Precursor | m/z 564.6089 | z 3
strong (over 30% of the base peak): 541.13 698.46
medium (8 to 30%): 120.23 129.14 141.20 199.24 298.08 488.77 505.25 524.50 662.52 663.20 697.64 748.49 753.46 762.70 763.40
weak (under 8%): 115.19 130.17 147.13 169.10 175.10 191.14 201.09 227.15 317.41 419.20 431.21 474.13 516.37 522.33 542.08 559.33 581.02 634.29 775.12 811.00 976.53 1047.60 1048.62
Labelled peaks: 147.13 (y1 +K), 505.25 (y5), 317.41 (y6^2 +K), 748.49 (y7 +D), 431.21 (y8^2 +L), 976.53 (y9 +D), 488.77 (y9^2), 1047.60 (y10 +A), 524.50 (y10^2), 662.52 (y12^2 +FE), 697.64 (y13^2 +A), 762.70 (y14^2 +E), 811.00 (y15^2 +P), 541.13 (y15^3), 169.10 (b2 +AP), 298.08 (b3 +E), 516.37 (b5 +AF), 129.14 (y1-H2O), 753.46 (y14-H2O^2), 141.20 (a2), 120.23 (immonium F)
Candidate: APEAFEADLDKAEASK, firm
Error: -0.1 ppm; Share of listed intensity explained: 67%; Protein: DUF3072 domain-containing protein (BK022_06860, A0A1S1PBB4); Species: Methylorubrum extorquens

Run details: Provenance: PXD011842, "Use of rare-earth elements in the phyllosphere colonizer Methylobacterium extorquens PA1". Taxonomy: Methylorubrum extorquens PA1. Recorded for this sample: strain: PA1; material: bacterial cells; setting: in planta (Arabidopsis thaliana phyllosphere). Protein digestion was performed with trypsin. The fragmentation method was HCD, and the measurements were made on Orbitrap Fusion. Fragments were measured at unit resolution, so match them within 0.5 m/z.